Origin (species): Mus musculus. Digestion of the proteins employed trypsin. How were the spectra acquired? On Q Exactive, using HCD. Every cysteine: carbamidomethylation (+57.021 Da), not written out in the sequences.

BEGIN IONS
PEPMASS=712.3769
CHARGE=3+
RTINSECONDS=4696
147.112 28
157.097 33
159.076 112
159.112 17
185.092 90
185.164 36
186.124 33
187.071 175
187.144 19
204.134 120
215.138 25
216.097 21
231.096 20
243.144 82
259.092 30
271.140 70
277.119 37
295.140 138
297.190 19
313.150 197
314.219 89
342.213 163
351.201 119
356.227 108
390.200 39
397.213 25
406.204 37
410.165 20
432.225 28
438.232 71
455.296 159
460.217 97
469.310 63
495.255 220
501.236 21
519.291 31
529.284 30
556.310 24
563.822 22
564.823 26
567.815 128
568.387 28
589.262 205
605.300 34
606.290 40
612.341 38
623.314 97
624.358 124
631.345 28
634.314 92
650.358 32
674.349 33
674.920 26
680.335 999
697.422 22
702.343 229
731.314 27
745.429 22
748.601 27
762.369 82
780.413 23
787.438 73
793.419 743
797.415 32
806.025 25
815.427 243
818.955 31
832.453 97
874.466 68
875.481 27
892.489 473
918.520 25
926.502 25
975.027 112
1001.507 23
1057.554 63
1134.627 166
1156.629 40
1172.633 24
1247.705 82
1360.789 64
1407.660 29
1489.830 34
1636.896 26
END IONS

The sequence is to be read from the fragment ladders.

The precursor's neutral mass is 2134.109 Da, given m/z 712.3769 and charge 3+.

y series | from C-terminus | start H2O + H+ (19.018):
y1 147.112: +128.094 = K
y2 204.134: +57.022 = G
y3 351.201: +147.067 = F
y4 438.232: +87.031 = S
y5 495.255: +57.023 = G
y6 623.314: +128.059 = Q
y7 680.335: +57.021 = G
y8 793.419: +113.084 = L/I
y9 892.489: +99.070 = V
y? 1134.627: +242.138 = a gap that fits E + L/I, or K + N (order open)
y? 1247.705: +113.078 = L/I
y? 1360.789: +113.084 = L/I
y? 1489.830: +129.041 = E
y? 1636.896: +147.066 = F
Difference between MH+ and the last y ion: 498.22 = a gap that this step does not resolve

Sequence with mass gaps: [498.22 Da]FELL[242.138 Da]VLGQGSFGK. Read L as L or I.

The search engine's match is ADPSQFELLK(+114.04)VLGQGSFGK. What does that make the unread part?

498.22: ADPSQ, 498.207 by calculation
242.138: K(+114.04), 242.138 by calculation
The peptide's calculated mass is 2134.106 Da.

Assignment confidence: near certain, 99%
Fragment matches:
147.112  y1
204.134  y2
351.201  y3
438.232  y4
495.255  y5
623.314  y6
680.335  y7
793.419  y8
397.213  y8++
892.489  y9
1134.627  y10
567.815  y10++
1247.705  y11
624.358  y11++
1360.789  y12
1489.830  y13
745.429  y13++
1636.896  y14
818.955  y14++
926.502  y16++
975.027  y17++
187.071  b2
186.124  y2-H2O
605.300  y6-H2O
606.290  y6-NH3
159.076  a2
157.097  PS-CO internal
185.092  PS internal
216.097  SQ internal
277.119  FE internal
295.140  PSQ-H2O internal
313.150  PSQ internal
314.219  K(+114.04)V-CO internal
342.213  K(+114.04)V internal
356.227  LK(+114.04) internal
390.200  FEL internal
455.296  LK(+114.04)V internal
460.217  PSQF internal
469.310  LLK(+114.04) internal
589.262  PSQFE internal
702.343  PSQFEL internal